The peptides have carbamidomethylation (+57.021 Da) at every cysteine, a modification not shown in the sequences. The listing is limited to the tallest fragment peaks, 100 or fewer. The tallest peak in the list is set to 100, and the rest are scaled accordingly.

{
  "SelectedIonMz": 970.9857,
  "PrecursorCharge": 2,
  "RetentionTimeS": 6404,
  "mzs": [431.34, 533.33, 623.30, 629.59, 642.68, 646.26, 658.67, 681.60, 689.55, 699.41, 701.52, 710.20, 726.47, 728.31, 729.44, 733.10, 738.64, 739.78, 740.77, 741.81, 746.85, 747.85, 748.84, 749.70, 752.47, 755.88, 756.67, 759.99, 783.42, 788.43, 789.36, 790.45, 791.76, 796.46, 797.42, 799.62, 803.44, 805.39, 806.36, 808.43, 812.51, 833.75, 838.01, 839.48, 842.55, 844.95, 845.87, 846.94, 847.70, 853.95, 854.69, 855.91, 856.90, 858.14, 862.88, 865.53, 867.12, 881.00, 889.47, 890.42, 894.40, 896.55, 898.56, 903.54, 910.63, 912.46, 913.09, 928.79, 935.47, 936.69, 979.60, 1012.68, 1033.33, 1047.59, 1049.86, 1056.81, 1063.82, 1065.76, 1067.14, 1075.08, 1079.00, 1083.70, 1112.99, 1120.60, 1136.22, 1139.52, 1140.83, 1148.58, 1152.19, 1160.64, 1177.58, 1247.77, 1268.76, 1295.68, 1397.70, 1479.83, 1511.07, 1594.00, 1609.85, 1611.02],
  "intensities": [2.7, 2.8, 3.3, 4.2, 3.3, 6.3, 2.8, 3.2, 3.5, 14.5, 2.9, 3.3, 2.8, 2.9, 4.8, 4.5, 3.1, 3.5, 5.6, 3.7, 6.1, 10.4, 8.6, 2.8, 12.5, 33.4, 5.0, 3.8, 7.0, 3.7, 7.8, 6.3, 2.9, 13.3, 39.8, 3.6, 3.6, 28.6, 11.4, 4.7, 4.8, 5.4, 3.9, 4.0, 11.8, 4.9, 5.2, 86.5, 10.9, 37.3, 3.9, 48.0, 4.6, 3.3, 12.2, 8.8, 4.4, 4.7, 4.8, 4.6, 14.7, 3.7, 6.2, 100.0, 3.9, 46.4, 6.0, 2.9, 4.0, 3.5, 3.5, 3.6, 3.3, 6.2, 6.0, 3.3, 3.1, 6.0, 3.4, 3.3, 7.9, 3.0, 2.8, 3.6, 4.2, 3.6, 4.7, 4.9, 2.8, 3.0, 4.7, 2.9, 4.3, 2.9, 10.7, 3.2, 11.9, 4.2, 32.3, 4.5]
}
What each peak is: 431.34 [y4]; 533.33 [b5]; 646.26 [b6]; 699.41 [b13^2]; 755.88 [b14^2]; 783.42 [b7]; 796.46 [b15-H2O^2]; 805.39 [b15^2]; 855.91 [b16^2]; 912.46 [b17^2]; 1139.52 [b11]; 1268.76 [b12]; 1295.68 [y12]; 1397.70 [b13]; 1479.83 [y14]; 1609.85 [b15]; 1611.02 [b15 M+1]
Proposed peptides:
1. DSCVAIHPTSAEELVTLV (firm)
Modified residues: only the fixed ones | Monoisotopic mass: 1939.9561 Da | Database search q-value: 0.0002 | Protein's organism: Schizosaccharomyces pombe | Neutral mass: 1939.957 Da

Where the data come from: Source species: Schizosaccharomyces pombe OY26. Digestion protease: Asp-N. The instrument in this experiment was LTQ Orbitrap Elite; ions were fragmented by CID. The fragment scans are low resolution (about ±0.5 m/z).